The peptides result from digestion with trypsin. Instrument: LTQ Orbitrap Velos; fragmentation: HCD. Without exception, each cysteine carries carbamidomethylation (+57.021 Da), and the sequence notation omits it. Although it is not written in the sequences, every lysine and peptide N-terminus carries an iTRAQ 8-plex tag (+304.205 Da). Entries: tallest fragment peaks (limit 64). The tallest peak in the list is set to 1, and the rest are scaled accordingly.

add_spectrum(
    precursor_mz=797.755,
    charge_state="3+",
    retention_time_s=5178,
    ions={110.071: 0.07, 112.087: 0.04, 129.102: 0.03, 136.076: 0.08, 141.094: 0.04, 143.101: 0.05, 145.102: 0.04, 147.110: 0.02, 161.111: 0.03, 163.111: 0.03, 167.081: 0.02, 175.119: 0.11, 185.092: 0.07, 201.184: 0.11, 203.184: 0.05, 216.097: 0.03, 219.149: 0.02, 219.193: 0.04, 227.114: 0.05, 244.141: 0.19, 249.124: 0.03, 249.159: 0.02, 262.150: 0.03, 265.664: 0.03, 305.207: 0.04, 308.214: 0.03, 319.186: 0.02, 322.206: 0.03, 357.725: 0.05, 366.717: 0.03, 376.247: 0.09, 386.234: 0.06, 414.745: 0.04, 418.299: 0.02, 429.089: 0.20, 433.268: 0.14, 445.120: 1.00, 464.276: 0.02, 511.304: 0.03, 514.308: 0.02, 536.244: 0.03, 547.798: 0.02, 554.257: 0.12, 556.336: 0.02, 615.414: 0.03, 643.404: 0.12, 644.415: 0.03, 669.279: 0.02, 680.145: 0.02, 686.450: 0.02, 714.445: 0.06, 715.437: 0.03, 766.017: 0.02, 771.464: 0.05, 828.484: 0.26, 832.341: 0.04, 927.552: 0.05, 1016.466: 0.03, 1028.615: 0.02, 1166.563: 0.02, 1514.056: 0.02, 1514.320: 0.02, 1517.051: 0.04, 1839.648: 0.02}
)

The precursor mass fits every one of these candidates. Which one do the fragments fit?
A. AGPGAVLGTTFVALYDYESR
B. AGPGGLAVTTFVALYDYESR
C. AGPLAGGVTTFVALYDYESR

Option C, AGPLAGGVTTFVALYDYESR. b and y ions matched in the spectrum: 10 for A, 11 for B and 13 for C.

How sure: 0.99
Marked peaks: R-NH3 immonium at 112.09; Y immonium at 136.08; y1 at 175.12; y2-H2O at 244.14; y2 at 262.15; cleaved tag at 305.21; b1 at 376.25; b2 at 433.27; y4-H2O at 536.24; y4 at 554.26; a4 at 615.41; b4 at 643.40; b4 isotope at 644.42; y5 at 669.28; a5 at 686.45; b5 at 714.45; b5 isotope at 715.44; b6 at 771.46; b7 at 828.48; y6 at 832.34; b8 at 927.55; y8 at 1016.47